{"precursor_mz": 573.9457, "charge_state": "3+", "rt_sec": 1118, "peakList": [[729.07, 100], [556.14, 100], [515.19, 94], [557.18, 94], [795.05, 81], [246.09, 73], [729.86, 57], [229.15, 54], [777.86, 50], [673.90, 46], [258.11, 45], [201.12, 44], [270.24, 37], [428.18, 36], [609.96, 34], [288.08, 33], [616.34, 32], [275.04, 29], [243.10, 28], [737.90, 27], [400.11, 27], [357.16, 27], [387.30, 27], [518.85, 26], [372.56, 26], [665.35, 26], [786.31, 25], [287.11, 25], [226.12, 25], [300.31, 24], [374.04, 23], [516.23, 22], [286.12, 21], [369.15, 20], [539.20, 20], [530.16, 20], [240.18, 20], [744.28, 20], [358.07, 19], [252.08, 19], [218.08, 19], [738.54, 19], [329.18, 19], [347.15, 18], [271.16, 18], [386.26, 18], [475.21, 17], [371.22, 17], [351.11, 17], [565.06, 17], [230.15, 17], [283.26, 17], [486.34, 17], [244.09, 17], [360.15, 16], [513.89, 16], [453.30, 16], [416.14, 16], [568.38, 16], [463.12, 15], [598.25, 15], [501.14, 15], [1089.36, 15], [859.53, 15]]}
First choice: MNQQEETDKTPATVK
Assignment confidence: 0.99
Mods: none
Calculated monoisotopic mass: 1718.8145 Da
Mass error: +0.4 ppm
Explained intensity: 35%
Bond coverage: 9 of 14
Protein's organism: Bacillus subtilis
Measured neutral mass: 1718.815 Da
Order not fixed by the main ion series: N2-Q3, E6-T7, P11-A12, T13-K15
Fragment assignments: 218.08: a2; 246.09: y2 or b2; 258.11: y5(2+); 329.18: y3-H2O; 347.15: y3; 357.16: b3-NH3; 372.56: y7(2+); 374.04: b3; 400.11: y4-H2O; 515.19: y5; 516.23: y5 13C; 598.25: y6-H2O; 609.96: y11(2+); 616.34: y6; 673.90: y12(2+); 737.90: b13(2+) or y13(2+); 744.28: y7; 795.05: y14(2+); 859.53: y8; 1089.36: y10

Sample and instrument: Material from Bacillus subtilis subsp. subtilis NCIB 3610 = ATCC 6051 = DSM 10 was analysed. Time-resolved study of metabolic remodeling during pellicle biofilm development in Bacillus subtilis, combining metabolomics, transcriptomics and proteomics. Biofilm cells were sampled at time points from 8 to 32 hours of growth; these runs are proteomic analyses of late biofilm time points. The digesting enzyme was trypsin. The spectra were recorded with HCD fragmentation. Fragments were measured at unit resolution, so match them within 0.5 m/z.